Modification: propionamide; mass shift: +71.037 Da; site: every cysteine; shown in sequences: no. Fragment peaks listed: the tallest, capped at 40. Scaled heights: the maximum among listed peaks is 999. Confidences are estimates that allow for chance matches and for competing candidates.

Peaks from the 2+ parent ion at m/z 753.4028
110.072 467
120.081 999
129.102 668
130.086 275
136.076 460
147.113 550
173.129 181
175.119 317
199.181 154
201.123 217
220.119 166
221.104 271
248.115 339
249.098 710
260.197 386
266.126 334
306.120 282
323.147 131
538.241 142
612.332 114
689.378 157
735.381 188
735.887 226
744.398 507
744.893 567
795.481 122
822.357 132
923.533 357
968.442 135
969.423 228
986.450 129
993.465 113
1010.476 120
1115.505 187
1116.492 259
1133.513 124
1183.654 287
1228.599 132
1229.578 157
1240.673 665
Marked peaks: {"147.113": "y1 +K", "260.197": "y2 +L", "795.481": "y7", "923.533": "y9 +GA", "1183.654": "y11 +PY", "1240.673": "y12 +G", "689.378": "y13^2+ +H", "266.126": "b2 +QH", "323.147": "b3 +G", "986.450": "b10", "1133.513": "b11 +F", "129.102": "y1-H2O", "130.086": "y1-NH3", "612.332": "y12-NH3^2+", "248.115": "b2-H2O", "249.098": "b2-NH3", "306.120": "b3-NH3", "822.357": "b9-NH3", "968.442": "b10-H2O", "969.423": "b10-NH3", "1115.505": "b11-H2O", "1116.492": "b11-NH3", "1228.599": "b12-H2O", "1229.578": "b12-NH3", "744.398": "prec-H2O^2+", "744.893": "prec-NH3^2+", "110.072": "imm(H)", "120.081": "imm(F)", "136.076": "imm(Y)"}
Putative peptide: QHGPYGAGAFFILK, probability 99%
Modified residues: none; Calculated monoisotopic mass: 1504.7827 Da; Precursor error: +5.6 ppm; Bond coverage: 9 of 13; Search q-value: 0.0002; Protein: Distal membrane-arm assembly complex protein 2 (DMAC2, Q9NW81); Neutral mass: 1504.791 Da; Order not shown by the fragments: P4-Y5, G6-A7, G8-F10

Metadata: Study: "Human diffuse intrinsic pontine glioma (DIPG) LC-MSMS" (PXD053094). Origin (species): Homo sapiens. The sample: material: anti-Flag immunoprecipitate from whole-cell lysate; extract: Flag affinity pull-down, SDS-PAGE gel bands. The protease here was trypsin. For these measurements the instrument was Q Exactive HF and fragmentation was done by HCD.